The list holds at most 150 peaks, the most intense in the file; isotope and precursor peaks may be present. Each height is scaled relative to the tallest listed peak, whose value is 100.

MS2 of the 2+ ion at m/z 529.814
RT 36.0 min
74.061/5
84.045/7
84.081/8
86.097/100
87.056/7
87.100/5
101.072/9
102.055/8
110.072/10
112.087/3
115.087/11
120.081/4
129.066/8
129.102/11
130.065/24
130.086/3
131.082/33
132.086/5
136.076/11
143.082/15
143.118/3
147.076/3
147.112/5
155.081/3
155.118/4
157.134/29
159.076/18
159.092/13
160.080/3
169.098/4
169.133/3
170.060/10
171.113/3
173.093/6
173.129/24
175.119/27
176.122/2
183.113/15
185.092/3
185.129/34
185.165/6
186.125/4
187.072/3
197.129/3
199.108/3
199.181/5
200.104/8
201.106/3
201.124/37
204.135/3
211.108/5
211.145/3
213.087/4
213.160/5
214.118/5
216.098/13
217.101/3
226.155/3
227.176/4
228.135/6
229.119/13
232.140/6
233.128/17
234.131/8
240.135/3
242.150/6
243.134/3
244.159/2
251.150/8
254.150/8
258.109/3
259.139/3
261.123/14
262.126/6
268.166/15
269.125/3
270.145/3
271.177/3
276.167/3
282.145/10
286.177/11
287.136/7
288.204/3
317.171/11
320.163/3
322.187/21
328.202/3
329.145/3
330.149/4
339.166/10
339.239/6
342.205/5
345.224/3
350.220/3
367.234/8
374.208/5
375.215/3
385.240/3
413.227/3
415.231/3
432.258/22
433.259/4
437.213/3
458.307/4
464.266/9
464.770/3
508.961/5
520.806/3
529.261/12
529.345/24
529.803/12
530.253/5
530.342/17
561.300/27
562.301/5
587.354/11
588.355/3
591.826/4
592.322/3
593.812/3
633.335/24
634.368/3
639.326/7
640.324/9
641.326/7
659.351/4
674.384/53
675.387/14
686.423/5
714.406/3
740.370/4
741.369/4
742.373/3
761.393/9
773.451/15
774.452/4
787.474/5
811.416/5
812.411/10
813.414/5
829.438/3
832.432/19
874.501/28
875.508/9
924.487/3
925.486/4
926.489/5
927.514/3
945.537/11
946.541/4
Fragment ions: 175.119 (y(1)), 432.258 (y(4)), 561.300 (y(5)), 674.384 (y(6)), 773.451 (y(7)), 874.501 (y(8)), 945.537 (y(9)), 185.129 (b(2)), 286.177 (b(3)), 415.231 (y(4)-NH3), 464.266 (y(9)-H2O^2+), 268.166 (b(3)-H2O), 367.234 (b(4)-H2O), 157.134 (a(2)), 520.806 (parent-H2O^2+), 342.205 (int. VLE), 74.061 (T immonium), 84.045 (E-H2O immonium), 86.097 (L/I immonium), 102.055 (E immonium), 112.087 (R-NH3 immonium), 87.100 (L/I immonium 13C), 176.122 (y(1) 13C), 433.259 (y(4) 13C), 464.770 (y(9)-H2O^2+ 13C), 562.301 (y(5) 13C), 675.387 (y(6) 13C), 774.452 (y(7) 13C), 875.508 (y(8) 13C), 946.541 (y(9) 13C)
Leading candidate: IATVLEGTVR, probability 0.99
Formula: C46H83N13O15
Explained intensity: 35%
Bond coverage: 7 of 9
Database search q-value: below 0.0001
Protein's organism: Frankia alni
Measured neutral mass: 1057.613 Da
Looks chimeric with: SAGALPYLATPEHTR (3+), giving 159.076 (b(2)), 216.098 (b(3)), 276.167 (y(2)), 287.136 (b(4)), 413.227 (y(3)), 639.326 (y(5)), 740.370 (y(6)), 924.487 (y(8))

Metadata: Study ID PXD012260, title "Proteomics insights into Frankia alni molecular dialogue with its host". Sample: Frankia alni ACN14a. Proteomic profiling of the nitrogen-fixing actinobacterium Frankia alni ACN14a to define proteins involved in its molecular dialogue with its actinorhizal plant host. Conditions of this sample: strain: ACN14a. Proteins were subjected to digestion with trypsin. Acquisition instrument: Q Exactive.